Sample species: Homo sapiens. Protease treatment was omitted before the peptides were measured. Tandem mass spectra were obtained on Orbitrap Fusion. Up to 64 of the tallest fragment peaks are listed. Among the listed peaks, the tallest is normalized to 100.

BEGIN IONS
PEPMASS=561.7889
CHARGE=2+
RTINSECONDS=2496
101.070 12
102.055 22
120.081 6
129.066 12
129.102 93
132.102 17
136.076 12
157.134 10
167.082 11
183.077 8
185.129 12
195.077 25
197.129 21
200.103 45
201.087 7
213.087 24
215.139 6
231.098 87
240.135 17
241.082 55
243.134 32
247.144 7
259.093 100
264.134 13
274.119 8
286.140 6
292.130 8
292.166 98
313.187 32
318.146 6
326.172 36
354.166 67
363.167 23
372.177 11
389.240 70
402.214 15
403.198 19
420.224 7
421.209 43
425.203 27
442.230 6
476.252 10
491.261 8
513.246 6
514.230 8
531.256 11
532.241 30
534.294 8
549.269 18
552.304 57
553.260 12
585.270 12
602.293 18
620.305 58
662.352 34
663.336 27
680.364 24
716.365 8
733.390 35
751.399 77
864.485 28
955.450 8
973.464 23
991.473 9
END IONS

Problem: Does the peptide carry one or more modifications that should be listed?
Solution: No reportable modification.

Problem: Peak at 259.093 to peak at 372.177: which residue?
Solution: The separation is 113.084, consistent with leucine or isoleucine (L/I) at residue mass 113.084.

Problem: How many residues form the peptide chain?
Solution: Peptide length = 9 residues.

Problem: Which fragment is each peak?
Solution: y1+ +I (132.10), y3+ +KE (389.24), y4+ +Y (552.30), y5+ +Q (680.36), y6+ +A (751.40), y7+ +I (864.49), b2+ +EE (259.09), b3+ +I (372.18), b8+ (991.47), y2-H2O+ (243.13), y4-H2O+ (534.29), y5-H2O+ (662.35), y5-NH3+ (663.34), y6-H2O+ (733.39), b2-H2O+ (241.08), b3-H2O+ (354.17), b4-H2O+ (425.20), b5-H2O+ (553.26), b8-H2O+ (973.46), a1+ (102.06), a2+ (231.10), int IA-CO (157.13), int IA (185.13), int AQ (200.10), int QY-CO (264.13), int QY (292.13), int YK (292.17), int IAQ (313.19), int AQY (363.17), int YKE-H2O (403.20), int QYK (420.22), int YKE (421.21), int EIAQ (442.23), int IAQY (476.25), int AQYK (491.26), int QYKE (549.27), imm(Q) (101.07), imm(Y) (136.08)

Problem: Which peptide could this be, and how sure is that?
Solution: EEIAQYKEI
Reliability: 0.99
Other candidates: none

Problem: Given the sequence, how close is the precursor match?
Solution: Error +2.5 ppm vs. calculated m/z 561.7875.

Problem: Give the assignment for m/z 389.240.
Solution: It is y3+ at m/z 389.240: the last 3 residues (KEI), charge 1+.

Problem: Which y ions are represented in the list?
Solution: y1, y3, y4, y5, y6 and y7.